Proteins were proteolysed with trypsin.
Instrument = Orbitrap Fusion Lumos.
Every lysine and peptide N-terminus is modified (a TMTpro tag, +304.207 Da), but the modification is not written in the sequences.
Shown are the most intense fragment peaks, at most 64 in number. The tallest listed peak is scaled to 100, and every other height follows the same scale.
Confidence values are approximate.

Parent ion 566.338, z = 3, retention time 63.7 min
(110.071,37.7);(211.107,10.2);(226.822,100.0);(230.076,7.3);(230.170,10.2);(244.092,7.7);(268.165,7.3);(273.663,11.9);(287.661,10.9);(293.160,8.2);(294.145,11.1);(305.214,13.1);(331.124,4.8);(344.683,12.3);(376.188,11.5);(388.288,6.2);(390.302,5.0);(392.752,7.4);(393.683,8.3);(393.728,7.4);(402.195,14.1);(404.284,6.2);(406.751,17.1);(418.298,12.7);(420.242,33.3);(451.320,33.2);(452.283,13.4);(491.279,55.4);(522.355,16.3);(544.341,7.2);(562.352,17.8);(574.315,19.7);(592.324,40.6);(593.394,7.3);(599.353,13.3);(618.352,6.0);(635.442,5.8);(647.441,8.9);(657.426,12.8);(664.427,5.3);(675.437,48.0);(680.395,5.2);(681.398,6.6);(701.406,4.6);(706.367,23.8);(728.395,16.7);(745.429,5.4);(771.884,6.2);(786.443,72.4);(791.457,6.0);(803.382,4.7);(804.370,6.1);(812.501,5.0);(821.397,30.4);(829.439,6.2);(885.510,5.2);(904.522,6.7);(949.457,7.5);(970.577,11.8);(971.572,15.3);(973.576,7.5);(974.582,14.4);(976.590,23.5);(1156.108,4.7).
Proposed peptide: VASLHVPAVVSSAR - very likely
Mods: only the fixed ones; Calculated mass: 1695.9956 Da; Intensity explained: 28%; Cleavages seen: 6 of 13; Neutral mass: 1695.992 Da
Annotation:
ion	m/z
y(8)	786.443
b(4)	675.437
immonium H	110.071
b(3)	562.352
b(5)²⁺	406.751
intact tag	305.214
b(4)-H2O	657.426
a(4)	647.441
y(8)²⁺	393.728
internal VPA	268.165
b(3)-H2O	544.341
b(1)	404.284
y(6)	618.352
y(9)	885.510
b(5)	812.501